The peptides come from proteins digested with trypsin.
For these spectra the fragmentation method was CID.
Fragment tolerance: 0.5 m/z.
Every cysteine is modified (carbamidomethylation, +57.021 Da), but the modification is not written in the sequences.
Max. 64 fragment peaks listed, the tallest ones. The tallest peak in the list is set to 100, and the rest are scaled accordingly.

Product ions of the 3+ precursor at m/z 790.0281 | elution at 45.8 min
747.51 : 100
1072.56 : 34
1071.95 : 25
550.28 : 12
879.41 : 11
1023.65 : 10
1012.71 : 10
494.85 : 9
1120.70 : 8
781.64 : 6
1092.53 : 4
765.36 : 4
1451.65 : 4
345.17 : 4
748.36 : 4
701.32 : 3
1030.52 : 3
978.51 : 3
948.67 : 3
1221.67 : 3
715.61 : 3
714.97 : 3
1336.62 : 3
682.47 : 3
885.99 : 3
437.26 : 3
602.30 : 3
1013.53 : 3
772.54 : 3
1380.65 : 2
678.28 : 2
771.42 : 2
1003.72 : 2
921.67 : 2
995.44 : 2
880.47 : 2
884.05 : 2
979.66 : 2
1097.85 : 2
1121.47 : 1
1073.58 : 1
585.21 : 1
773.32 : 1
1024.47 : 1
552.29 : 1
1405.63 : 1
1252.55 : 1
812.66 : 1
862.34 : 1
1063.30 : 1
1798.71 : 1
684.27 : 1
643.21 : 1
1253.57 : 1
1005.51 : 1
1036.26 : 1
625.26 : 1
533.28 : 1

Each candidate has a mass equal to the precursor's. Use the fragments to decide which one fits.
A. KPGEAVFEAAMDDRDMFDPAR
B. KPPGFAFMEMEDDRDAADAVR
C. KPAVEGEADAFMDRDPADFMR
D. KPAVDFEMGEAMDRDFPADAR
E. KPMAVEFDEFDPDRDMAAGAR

B. How many b and y ions match? 5 for A, 18 for B, 5 for C, 5 for D and 4 for E.

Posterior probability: 99%
Identified fragments:
* 345.17 = y3
* 437.26 = y8²⁺
* 494.85 = y9²⁺
* 602.30 = y6
* 885.99 = y15²⁺
* 1012.71 = b18²⁺
* 1023.65 = y18²⁺
* 1071.95 = y19²⁺
* 1120.70 = y20²⁺
* 1380.65 = b12